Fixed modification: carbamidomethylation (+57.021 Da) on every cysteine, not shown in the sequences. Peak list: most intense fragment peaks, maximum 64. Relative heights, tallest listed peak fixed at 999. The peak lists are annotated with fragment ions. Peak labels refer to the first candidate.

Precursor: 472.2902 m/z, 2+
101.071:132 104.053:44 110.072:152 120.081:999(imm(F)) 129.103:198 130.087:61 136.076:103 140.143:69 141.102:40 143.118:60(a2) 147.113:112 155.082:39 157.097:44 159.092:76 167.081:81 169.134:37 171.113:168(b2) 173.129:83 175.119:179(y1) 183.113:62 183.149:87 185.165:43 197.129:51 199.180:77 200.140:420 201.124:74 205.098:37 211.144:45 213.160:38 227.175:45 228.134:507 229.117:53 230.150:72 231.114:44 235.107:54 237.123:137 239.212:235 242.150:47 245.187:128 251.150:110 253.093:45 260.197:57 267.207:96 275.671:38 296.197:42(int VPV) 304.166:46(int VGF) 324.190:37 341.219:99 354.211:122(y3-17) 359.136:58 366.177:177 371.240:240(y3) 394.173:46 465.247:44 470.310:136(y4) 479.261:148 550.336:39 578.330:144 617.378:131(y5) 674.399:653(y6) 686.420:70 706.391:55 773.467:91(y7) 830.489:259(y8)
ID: LGVGFVPVR
Confidence in the match: 99%
PTMs: none | Molecular formula: C45H74N12O10 | Intensity explained: 40% | Cleavages seen: 7 of 8 | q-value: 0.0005 | Protein: Adenine phosphoribosyltransferase 1 (APT1, P49435) | Residues: 81-89 | Residues whose order the peaks leave open: P7-V8

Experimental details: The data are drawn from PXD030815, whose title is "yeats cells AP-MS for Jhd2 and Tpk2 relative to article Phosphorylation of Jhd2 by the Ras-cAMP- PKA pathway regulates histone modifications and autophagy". The sample analysed here came from Saccharomyces cerevisiae. Enzyme used for proteolysis: trypsin. For these measurements the instrument was Q Exactive HF and fragmentation was done by HCD.